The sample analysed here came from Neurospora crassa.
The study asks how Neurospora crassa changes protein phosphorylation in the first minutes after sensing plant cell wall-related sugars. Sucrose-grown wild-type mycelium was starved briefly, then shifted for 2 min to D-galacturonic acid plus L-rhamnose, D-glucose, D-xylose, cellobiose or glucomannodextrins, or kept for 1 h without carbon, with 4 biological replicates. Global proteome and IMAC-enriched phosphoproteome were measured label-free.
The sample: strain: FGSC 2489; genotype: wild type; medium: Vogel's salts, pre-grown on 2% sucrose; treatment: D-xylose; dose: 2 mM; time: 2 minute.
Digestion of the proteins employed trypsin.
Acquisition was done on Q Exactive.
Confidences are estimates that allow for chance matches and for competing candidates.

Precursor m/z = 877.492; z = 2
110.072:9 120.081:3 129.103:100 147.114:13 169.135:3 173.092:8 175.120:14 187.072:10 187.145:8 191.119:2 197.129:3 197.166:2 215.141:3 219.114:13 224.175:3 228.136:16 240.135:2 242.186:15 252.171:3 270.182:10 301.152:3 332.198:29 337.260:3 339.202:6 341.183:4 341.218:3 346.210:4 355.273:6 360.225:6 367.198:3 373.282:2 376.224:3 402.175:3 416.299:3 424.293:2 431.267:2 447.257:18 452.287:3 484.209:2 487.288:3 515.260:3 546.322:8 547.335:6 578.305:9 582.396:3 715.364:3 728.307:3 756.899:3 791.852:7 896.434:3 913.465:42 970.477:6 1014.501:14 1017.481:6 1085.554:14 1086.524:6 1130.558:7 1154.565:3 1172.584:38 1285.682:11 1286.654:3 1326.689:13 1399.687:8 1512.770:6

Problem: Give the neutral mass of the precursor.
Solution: 1752.969 Da, from (m/z − 1.00728) × 2.

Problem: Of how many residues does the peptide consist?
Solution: Number of residues: 16.

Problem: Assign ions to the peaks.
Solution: 913.465 y8 | 1172.584 y11 | 242.186 b2 | 1014.501 y9 | 175.120 y1 | 1085.554 y10 | 1285.682 y12 | 578.305 y5 | 110.072 Imm-H | 1399.687 y13 | 355.273 b3 | 1512.770 y14 | 715.364 y6 | 337.260 b3-H2O | 120.081 Imm-F | 452.287 b4-NH3 | 896.434 y8-NH3 | 341.218 internal-LNL | 224.175 b2-H2O | 1154.565 y11-H2O | 756.899 y14(2+) | 582.396 b5

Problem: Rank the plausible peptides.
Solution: IKLNLSATPTHGAQFR (confidence 0.99)

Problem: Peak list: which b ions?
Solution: b2, b3 and b5.

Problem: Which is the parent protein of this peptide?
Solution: Coatomer subunit delta (NCU00493, Q7RWT5), residues 315 to 330.